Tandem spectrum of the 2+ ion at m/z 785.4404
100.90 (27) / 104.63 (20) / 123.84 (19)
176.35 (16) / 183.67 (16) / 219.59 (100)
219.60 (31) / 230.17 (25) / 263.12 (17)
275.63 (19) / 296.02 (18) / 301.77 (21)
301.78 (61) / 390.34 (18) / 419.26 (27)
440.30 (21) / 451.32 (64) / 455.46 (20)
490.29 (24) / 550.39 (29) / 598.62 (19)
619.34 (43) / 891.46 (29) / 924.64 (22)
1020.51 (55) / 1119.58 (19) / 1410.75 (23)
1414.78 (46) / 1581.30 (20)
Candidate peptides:
1. [TMTpro]-NAESNAEVK[TMTpro]: confident, 99%
Formula: C54[13C]14H114N14[15N]4O23
Calculated monoisotopic mass: 1568.8655 Da
Precursor mass error: +0.5 ppm
Explained intensity: 31%
Backbone bonds with an ion: 6 of 8
Order not fixed by the main ion series: S4-A6
Peak annotations:
100.90 (27) ? / 104.63 (20) ? / 123.84 (19) ?
176.35 (16) ? / 183.67 (16) ? / 219.59 (100) ?
219.60 (31) ? / 230.17 (25) ? / 263.12 (17) ?
275.63 (19) ? / 296.02 (18) ? / 301.77 (21) ?
301.78 (61) ? / 390.34 (18) ? / 419.26 (27) b1
440.30 (21) ? / 451.32 (64) y1 / 455.46 (20) ?
490.29 (24) b2 / 550.39 (29) y2 / 598.62 (19) ?
619.34 (43) b3 / 891.46 (29) b6 / 924.64 (22) ?
1020.51 (55) b7 / 1119.58 (19) ? / 1410.75 (23) ?
1414.78 (46) ? / 1581.30 (20) ?

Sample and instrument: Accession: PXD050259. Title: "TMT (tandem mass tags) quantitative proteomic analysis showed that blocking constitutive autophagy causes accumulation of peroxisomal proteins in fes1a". This sample is of Arabidopsis thaliana origin. Sample details: material: seedlings; medium: MS solid medium. Protease: trypsin. Recorded with HCD fragmentation (instrument: Q Exactive HF).